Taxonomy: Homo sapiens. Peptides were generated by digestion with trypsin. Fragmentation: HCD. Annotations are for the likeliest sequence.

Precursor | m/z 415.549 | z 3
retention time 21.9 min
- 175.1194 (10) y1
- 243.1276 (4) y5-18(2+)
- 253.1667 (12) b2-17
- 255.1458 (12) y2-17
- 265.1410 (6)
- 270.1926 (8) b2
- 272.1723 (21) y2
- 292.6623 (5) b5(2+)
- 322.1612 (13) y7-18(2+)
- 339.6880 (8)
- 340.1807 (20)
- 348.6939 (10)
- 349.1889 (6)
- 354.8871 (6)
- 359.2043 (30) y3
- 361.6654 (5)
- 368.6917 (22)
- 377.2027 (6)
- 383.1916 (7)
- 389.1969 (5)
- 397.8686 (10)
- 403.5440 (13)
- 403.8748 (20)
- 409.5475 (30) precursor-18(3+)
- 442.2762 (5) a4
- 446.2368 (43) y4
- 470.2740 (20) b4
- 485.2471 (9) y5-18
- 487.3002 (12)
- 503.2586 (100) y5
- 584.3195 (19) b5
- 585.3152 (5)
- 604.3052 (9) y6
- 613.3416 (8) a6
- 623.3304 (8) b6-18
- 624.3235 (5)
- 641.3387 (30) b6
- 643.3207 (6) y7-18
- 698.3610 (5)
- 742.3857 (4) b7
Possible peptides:
1. IRAENGTGSSPR [99%]
Theoretical neutral mass: 1243.6269 Da; Share of listed intensity explained: 70%; Protein match: Exosome complex component RRP46 (EXOSC5, Q9NQT4); Taxon: Homo sapiens; Order not fixed by the main ion series: I1-R2, A3-E4